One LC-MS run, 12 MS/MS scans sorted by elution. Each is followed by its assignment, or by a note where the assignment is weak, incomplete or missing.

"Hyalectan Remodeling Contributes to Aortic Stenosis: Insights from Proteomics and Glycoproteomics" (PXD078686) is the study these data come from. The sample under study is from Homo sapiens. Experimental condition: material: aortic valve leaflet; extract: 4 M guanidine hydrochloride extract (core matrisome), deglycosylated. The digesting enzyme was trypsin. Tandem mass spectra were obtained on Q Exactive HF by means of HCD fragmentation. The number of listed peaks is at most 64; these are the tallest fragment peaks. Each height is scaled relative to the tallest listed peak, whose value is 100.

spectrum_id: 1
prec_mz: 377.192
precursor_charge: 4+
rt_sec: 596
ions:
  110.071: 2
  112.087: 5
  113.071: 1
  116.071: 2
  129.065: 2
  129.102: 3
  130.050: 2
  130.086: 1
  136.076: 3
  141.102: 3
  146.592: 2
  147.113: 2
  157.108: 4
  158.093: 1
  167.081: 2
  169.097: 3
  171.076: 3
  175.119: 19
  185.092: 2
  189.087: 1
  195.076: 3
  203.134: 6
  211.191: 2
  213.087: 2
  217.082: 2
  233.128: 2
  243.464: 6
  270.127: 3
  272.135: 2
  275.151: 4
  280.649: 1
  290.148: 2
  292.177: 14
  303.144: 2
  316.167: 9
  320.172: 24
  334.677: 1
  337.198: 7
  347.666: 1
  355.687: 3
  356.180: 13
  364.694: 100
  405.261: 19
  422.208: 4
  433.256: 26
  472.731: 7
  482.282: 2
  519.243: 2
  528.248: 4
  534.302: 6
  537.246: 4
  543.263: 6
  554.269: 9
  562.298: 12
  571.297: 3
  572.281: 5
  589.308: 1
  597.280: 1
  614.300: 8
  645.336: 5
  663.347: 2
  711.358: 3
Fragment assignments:
175.119 → y1
290.148 → y2
280.649 → y4 2+
316.167 → y5 2+
364.694 → y6 2+
243.464 → y6 3+
422.208 → y7 2+
472.731 → y8 2+
320.172 → b2
433.256 → b3
562.298 → b4
663.347 → b5
157.108 → y1-H2O
158.093 → y1-NH3
272.135 → y2-H2O
543.263 → y4-NH3
614.300 → y5-NH3
711.358 → y6-NH3
355.687 → y6-H2O 2+
356.180 → y6-NH3 2+
528.248 → y9-H2O 2+
303.144 → b2-NH3
645.336 → b5-H2O
292.177 → a2
405.261 → a3
534.302 → a4
141.102 → int. PA-CO
169.097 → int. PA
185.092 → int. DP-CO
189.087 → int. TD-CO
213.087 → int. DP
217.082 → int. TD
554.269 → int. PANRD
112.087 → immonium R-NH3
136.076 → immonium Y
Possible identities:
#1 RYIETDPANRDR	very strong
PTMs: none
Molecular formula: C62H100N22O22
Intensity explained: 83%

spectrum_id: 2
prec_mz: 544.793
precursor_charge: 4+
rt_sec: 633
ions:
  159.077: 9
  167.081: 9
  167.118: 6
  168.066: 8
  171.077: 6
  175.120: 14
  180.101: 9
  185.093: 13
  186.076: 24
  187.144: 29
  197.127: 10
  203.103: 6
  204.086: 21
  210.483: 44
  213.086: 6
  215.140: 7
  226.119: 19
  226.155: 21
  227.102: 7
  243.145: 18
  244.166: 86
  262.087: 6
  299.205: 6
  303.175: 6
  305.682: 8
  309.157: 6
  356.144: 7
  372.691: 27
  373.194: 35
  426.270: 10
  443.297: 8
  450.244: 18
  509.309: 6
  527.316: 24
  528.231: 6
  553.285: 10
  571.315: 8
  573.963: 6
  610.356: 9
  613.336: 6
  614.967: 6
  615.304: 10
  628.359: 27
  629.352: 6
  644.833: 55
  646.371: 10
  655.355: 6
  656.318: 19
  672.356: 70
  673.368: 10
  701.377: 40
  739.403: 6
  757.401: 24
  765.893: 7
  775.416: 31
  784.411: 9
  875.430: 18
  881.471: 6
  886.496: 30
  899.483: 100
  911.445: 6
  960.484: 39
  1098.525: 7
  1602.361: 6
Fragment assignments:
244.166 → y2
443.297 → y4
899.483 → y8
450.244 → y8 2+
571.315 → y10 2+
644.833 → y11 2+
701.377 → y12 2+
765.893 → y13 2+
646.371 → b6
775.416 → b7
226.155 → y2-H2O
784.411 → y7-H2O
881.471 → y8-H2O
426.270 → b4-H2O
527.316 → b5-H2O
628.359 → b6-H2O
629.352 → b6-NH3
757.401 → b7-H2O
185.093 → int. TT-H2O
187.144 → int. TI-CO
197.127 → int. TI-H2O
203.103 → int. TT
215.140 → int. TI
227.102 → int. PE
243.145 → int. NK
262.087 → int. M[Oxidation]N
356.144 → int. PEE
528.231 → int. PEETA
Possible identities:
#1 KTITTTEIM[Oxidation]NKPEETAKPK	strong
PTMs: oxidation on M9
Molecular formula: C93H162N24O33S
Intensity explained: 53%
Source protein: Proteoglycan 4 (PRG4, Q92954)
Taxon: Homo sapiens

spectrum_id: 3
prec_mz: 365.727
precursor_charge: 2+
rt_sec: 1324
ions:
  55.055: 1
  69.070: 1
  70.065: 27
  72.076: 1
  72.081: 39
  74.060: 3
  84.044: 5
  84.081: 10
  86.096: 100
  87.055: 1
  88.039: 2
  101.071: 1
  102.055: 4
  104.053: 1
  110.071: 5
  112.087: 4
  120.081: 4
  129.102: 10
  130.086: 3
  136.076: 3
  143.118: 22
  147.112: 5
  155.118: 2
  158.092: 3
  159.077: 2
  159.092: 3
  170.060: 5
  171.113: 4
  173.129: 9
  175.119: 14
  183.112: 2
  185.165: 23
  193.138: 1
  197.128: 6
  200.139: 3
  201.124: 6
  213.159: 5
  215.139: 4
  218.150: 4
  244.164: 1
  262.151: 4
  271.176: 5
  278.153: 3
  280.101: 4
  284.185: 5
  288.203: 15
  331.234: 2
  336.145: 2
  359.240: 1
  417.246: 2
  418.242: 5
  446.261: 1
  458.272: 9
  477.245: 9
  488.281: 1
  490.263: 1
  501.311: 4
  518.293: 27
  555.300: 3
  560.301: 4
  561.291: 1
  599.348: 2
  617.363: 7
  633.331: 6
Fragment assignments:
147.112 → y1
218.150 → y2
331.234 → y3
215.139 → b2
129.102 → y1-H2O
130.086 → y1-NH3
200.139 → y2-H2O
201.124 → y2-NH3
197.128 → b2-H2O
74.060 → a1
84.081 → immonium K-NH3
86.096 → immonium L/I
87.055 → immonium N
Possible identities:
#1 TLNAIAK	weak

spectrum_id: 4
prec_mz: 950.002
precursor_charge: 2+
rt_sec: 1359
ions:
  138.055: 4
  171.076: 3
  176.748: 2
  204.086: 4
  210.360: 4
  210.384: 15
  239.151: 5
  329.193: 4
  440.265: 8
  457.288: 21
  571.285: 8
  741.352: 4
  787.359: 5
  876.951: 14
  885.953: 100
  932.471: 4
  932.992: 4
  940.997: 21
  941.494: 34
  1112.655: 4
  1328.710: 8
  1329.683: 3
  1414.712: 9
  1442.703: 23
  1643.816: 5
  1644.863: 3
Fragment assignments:
457.288 → y4
1112.655 → y11
1328.710 → y13
1643.816 → y16
571.285 → b5
787.359 → b7
1442.703 → b14
876.951 → b17 2+
440.265 → y4-NH3
239.151 → b2-NH3
1414.712 → a14
940.997 → precursor-H2O 2+
941.494 → precursor-NH3 2+
Possible identities:
#1 VRGEESEVTVGGLEPGRK	strong
PTMs: none
Molecular formula: C79H135N25O29
Intensity explained: 51%
Source protein: Tenascin-X (TNXB, P22105)
Taxon: Homo sapiens

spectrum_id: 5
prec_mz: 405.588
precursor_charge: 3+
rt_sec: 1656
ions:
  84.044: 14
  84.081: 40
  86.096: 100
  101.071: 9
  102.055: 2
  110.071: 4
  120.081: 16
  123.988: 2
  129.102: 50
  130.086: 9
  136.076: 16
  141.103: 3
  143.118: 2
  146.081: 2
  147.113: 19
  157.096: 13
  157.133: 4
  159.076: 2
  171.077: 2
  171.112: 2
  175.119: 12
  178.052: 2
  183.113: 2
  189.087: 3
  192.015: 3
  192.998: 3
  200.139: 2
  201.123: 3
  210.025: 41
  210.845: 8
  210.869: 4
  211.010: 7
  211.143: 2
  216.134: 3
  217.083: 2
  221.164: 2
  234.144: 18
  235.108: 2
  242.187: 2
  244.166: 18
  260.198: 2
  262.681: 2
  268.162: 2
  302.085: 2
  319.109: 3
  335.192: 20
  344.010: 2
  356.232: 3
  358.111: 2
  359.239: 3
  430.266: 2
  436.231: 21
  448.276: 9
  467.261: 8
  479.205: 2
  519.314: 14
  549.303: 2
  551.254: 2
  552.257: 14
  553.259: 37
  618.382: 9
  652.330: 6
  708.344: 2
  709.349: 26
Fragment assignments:
147.113 → y1
234.144 → y2
335.192 → y3
448.276 → y4
519.314 → y5
618.382 → y6
430.266 → y8 2+
242.187 → b2
356.232 → b3
129.102 → y1-H2O
130.086 → y1-NH3
216.134 → y2-H2O
84.044 → immonium Q-NH3
84.081 → immonium K-NH3
86.096 → immonium L/I
101.071 → immonium Q
Possible identities:
#1 IKNLQVALTSK	very strong
PTMs: none
Molecular formula: C54H99N15O16
Intensity explained: 50%
Source protein: Collagen alpha-3(VI) chain (COL6A3, P12111)
Taxon: Homo sapiens

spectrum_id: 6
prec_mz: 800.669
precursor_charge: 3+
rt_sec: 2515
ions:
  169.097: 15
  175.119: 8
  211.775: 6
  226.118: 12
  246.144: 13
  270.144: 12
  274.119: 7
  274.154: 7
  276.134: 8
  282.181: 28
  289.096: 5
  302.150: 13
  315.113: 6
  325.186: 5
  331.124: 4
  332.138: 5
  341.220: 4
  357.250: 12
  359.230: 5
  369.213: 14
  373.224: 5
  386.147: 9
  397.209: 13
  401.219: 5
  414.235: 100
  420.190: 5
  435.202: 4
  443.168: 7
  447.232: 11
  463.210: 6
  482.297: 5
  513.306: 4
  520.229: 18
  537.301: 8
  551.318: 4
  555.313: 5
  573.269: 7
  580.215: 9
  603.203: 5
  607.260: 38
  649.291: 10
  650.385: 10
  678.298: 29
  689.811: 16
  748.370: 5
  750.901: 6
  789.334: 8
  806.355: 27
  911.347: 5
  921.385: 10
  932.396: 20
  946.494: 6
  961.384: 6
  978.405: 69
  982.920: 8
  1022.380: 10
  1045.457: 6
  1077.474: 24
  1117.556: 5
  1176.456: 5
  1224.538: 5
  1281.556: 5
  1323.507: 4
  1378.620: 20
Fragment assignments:
175.119 → y1
463.210 → y3
520.229 → y4
607.260 → y5
678.298 → y6
806.355 → y7
921.385 → y8
978.405 → y9
1077.474 → y10
1224.538 → y11
1281.556 → y12
1378.620 → y13
689.811 → y13 2+
420.190 → b4
580.215 → b5
1022.380 → b9
1176.456 → b11
789.334 → y7-NH3
961.384 → y9-NH3
274.119 → b3-H2O
226.118 → int. QP
276.134 → int. FQ
289.096 → int. QC[Carbamidomethyl]
302.150 → int. PGF
315.113 → int. C[Carbamidomethyl]GP
386.147 → int. PC[Carbamidomethyl]Q
401.219 → int. PGFV
443.168 → int. QC[Carbamidomethyl]GP
573.269 → int. PGFVGD
Possible identities:
#1 GSFQC[Carbamidomethyl]GPC[Carbamidomethyl]QPGFVGDQASGC[Carbamidomethyl]QR	very strong
PTMs: carbamidomethylation on C5, carbamidomethylation on C8 and carbamidomethylation on C20
Molecular formula: C97H146N32O34S3
Intensity explained: 51%
Source protein: Cartilage oligomeric matrix protein (COMP, P49747)
Taxon: Homo sapiens

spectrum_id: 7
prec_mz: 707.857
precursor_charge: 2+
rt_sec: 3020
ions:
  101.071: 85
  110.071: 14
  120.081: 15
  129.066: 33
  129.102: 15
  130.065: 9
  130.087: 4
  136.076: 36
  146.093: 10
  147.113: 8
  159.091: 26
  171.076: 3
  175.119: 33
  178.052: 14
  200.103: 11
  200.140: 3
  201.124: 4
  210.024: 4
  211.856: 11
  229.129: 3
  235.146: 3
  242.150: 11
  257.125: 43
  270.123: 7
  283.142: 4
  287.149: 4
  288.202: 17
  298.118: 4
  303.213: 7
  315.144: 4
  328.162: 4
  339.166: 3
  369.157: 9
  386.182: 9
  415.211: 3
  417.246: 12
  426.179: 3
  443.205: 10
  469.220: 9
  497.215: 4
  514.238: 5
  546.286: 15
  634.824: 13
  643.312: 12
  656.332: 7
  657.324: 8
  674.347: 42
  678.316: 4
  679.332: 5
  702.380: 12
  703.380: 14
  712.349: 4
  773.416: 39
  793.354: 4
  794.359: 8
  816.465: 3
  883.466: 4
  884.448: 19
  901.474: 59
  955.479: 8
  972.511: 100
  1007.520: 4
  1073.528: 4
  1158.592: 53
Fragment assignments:
175.119 → y1
288.202 → y2
417.246 → y3
546.286 → y4
674.347 → y5
773.416 → y6
901.474 → y7
972.511 → y8
1158.592 → y9
129.066 → b2
257.125 → b3
443.205 → b4
514.238 → b5
656.332 → y5-H2O
657.324 → y5-NH3
883.466 → y7-H2O
884.448 → y7-NH3
955.479 → y8-NH3
634.824 → y10-H2O 2+
426.179 → b4-NH3
497.215 → b5-NH3
101.071 → a2
229.129 → a3
415.211 → a4
200.103 → int. AQ
287.149 → int. QW-CO
315.144 → int. QW
386.182 → int. AQW
159.091 → immonium W
Possible identities:
#1 GAQWAQVQEELR	very strong
PTMs: none
Molecular formula: C61H95N19O20
Intensity explained: 70%
Source protein: Four-jointed box protein 1 (FJX1, Q86VR8)
Taxon: Homo sapiens

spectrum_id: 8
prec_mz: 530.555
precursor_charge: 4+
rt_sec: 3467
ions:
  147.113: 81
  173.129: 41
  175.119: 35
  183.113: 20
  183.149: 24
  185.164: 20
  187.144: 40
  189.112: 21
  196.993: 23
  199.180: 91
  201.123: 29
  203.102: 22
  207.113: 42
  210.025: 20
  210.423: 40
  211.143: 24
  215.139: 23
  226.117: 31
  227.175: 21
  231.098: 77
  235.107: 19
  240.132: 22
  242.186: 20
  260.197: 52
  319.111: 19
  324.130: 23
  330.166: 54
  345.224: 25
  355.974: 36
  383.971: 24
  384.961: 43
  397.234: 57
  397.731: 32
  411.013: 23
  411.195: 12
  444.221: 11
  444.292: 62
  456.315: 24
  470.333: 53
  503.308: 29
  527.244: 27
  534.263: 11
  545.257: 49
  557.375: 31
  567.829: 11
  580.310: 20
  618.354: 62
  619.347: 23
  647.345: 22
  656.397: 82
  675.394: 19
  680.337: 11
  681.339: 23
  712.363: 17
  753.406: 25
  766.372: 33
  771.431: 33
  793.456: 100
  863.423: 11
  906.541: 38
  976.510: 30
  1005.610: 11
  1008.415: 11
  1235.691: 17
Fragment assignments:
147.113 → y1
260.197 → y2
187.144 → y3 2+
470.333 → y4
656.397 → y6
793.456 → y7
397.234 → y7 2+
906.541 → y8
1005.610 → y9
503.308 → y9 2+
567.829 → y10 2+
1235.691 → y11
618.354 → y11 2+
227.175 → b2
771.431 → b7
242.186 → y2-H2O
199.180 → a2
324.130 → int. HGE
330.166 → int. TEV
Possible identities:
#1 LIKEGETITEVIHGEPIIK	very strong
PTMs: none
Molecular formula: C96H163N23O30
Intensity explained: 42%
Source protein: Periostin (POSTN, Q15063)
Taxon: Homo sapiens

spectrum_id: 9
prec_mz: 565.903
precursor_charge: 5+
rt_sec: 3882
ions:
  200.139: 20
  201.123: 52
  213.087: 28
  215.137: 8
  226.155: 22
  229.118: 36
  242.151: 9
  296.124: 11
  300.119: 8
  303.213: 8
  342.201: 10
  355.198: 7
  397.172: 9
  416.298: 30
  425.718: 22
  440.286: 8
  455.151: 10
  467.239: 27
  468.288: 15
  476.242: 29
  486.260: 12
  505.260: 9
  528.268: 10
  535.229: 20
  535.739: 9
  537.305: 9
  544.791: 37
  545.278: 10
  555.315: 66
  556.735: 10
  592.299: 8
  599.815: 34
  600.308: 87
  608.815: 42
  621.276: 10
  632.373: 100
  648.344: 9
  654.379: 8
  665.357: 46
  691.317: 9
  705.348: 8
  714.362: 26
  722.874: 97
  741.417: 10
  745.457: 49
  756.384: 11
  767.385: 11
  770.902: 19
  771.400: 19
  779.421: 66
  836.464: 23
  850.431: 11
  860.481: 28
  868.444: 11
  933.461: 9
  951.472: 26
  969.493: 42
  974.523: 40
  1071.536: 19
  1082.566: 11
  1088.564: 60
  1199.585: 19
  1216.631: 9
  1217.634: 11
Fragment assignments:
303.213 → y2
416.298 → y3
632.373 → y5
745.457 → y6
860.481 → y7
974.523 → y8
1088.564 → y9
544.791 → y9 2+
1216.631 → y10
608.815 → y10 2+
665.357 → y11 2+
722.874 → y12 2+
779.421 → y13 2+
654.379 → b6
741.417 → b7
200.139 → y3-NH3 2+
1071.536 → y9-NH3
1199.585 → y10-NH3
599.815 → y10-H2O 2+
600.308 → y10-NH3 2+
714.362 → y12-NH3 2+
770.902 → y13-NH3 2+
201.123 → int. IS
213.087 → int. PD
215.137 → int. TL
226.155 → int. PK
229.118 → int. LD
242.151 → int. LQ
300.119 → int. SPD
342.201 → int. LLD
355.198 → int. PKE
528.268 → int. PDTTL
555.315 → int. PKEIS
771.400 → y13-NH3 2+ M+1
1217.634 → y10 M+1
Possible identities:
#1 SVPKEISPDTTLLDLQNNDISELRK	very strong
PTMs: none
Molecular formula: C121H205N33O44
Intensity explained: 74%
Source protein: Biglycan (BGN, P21810)
Taxon: Homo sapiens

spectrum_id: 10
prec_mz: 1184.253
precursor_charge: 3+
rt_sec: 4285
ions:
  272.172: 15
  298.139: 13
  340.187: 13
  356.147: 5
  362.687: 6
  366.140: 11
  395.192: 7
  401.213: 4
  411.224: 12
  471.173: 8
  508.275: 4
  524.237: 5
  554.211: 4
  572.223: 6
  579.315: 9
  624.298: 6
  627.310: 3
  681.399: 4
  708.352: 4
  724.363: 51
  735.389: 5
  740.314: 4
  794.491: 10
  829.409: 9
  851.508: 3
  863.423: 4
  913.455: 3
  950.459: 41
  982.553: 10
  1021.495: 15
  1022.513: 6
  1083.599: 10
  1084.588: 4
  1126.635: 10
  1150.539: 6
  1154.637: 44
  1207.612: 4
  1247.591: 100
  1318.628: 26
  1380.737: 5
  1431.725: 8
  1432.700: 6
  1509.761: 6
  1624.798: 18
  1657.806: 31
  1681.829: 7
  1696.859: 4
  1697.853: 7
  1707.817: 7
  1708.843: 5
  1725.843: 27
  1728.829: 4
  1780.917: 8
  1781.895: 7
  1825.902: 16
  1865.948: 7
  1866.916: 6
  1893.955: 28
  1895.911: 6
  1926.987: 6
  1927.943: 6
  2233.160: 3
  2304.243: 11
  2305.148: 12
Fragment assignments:
272.172 → y2
401.213 → y3
627.310 → y5
724.363 → y6
362.687 → y6 2+
950.459 → y8
1021.495 → y9
1150.539 → y10
1247.591 → y11
624.298 → y11 2+
1318.628 → y12
1431.725 → y13
1657.806 → y15
829.409 → y15 2+
1728.829 → y16
1825.902 → y17
913.455 → y17 2+
681.399 → b7
794.491 → b8
851.508 → b9
982.553 → b10
1083.599 → b11
1154.637 → b12
1380.737 → b14
1509.761 → b15
1624.798 → b16
1725.843 → b17
863.423 → b17 2+
1893.955 → b19
1707.817 → b17-H2O
1708.843 → b17-NH3
1126.635 → a12
1697.853 → a17
1865.948 → a19
298.139 → int. APE
340.187 → int. PEL
356.147 → int. PEE
395.192 → int. PAPE
411.224 → int. APEL
471.173 → int. PEED
508.275 → int. PAPEL
524.237 → int. PEAPE
572.223 → int. PEEDT
579.315 → int. PAPELA
Possible identities:
#1 RLGPVSALGMTAPEEDTPAPELAPEAPEPPEEPR	very strong
PTMs: none
Molecular formula: C154H244N40O54S
Intensity explained: 84%
Source protein: Tenascin-X (TNXB, P22105)
Taxon: Homo sapiens

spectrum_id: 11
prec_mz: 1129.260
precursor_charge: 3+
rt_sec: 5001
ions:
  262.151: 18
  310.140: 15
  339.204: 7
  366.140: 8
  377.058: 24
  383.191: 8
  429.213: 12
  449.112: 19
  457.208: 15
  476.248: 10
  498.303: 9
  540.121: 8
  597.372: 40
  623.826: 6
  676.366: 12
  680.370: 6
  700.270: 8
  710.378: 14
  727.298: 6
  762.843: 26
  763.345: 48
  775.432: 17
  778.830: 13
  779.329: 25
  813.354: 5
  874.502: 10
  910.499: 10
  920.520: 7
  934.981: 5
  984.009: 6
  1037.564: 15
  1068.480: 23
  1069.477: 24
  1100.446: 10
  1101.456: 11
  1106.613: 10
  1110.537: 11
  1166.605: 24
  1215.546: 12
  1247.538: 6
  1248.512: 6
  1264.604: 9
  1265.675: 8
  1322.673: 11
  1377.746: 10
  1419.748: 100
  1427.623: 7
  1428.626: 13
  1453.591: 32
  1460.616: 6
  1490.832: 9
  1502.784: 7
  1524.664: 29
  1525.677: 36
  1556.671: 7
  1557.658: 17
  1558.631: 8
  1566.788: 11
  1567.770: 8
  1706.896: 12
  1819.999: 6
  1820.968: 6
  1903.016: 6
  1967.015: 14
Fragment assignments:
476.248 → y4
676.366 → y6
775.432 → y7
874.502 → y8
1037.564 → y9
1166.605 → y10
1265.675 → y11
1419.748 → y13
710.378 → y13 2+
1566.788 → y14
498.303 → b4
597.372 → b5
920.520 → b8
1377.746 → b13
1490.832 → b14
1706.896 → b16
910.499 → b17 2+
1967.015 → b18
984.009 → b18 2+
1502.784 → y14-CH4SO
339.204 → b6-NH3 2+
623.826 → b12-H2O 2+
680.370 → b13-H2O 2+
1903.016 → b18-CH4SO
383.191 → int. PGVE
Possible identities:
#1 VRLEVPPEADGTLLTDLM[Oxidation]PGVEYVVTVTAER	very strong
PTMs: oxidation on M18
Molecular formula: C149H245N37O50S
Intensity explained: 40%
Source protein: Tenascin-X (TNXB, P22105)
Taxon: Homo sapiens

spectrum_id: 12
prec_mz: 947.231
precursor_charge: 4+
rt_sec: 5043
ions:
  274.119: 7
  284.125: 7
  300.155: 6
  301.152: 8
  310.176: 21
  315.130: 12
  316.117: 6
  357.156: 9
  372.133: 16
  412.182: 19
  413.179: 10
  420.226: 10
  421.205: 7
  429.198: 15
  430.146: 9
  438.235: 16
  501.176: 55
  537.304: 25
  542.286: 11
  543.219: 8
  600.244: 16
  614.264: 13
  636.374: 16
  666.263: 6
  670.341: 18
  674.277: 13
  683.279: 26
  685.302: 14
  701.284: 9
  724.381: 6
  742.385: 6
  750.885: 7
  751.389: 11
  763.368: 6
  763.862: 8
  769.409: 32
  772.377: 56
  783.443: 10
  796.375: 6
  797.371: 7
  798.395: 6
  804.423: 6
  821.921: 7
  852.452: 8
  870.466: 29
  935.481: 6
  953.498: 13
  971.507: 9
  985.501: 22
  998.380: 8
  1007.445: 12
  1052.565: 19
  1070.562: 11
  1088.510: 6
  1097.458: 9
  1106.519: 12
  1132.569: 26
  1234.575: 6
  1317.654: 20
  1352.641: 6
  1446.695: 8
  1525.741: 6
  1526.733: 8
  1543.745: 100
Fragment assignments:
310.176 → y2
438.235 → y3
537.304 → y4
636.374 → y5
783.443 → y6
985.501 → y8
1132.569 → y9
1317.654 → y11
1446.695 → y12
1543.745 → y13
772.377 → y13 2+
300.155 → b3
429.198 → b4
542.286 → b5
670.341 → b6
769.409 → b7
870.466 → b8
971.507 → b9
420.226 → y3-H2O
421.205 → y3-NH3
1525.741 → y13-H2O
1526.733 → y13-NH3
763.368 → y13-H2O 2+
763.862 → y13-NH3 2+
852.452 → b8-H2O
953.498 → b9-H2O
1052.565 → b10-H2O
274.119 → int. SW
284.125 → int. PEG
301.152 → int. NSV
315.130 → int. EGQ
316.117 → int. GEE
412.182 → int. PEGQ
674.277 → int. PEGQFD
Possible identities:
#1 LGEELQVTTVTQNSVGLSWTVPEGQFDSFVVQYK	very strong
PTMs: none
Molecular formula: C171H261N41O56
Intensity explained: 65%
Source protein: Tenascin-X (TNXB, P22105)
Taxon: Homo sapiens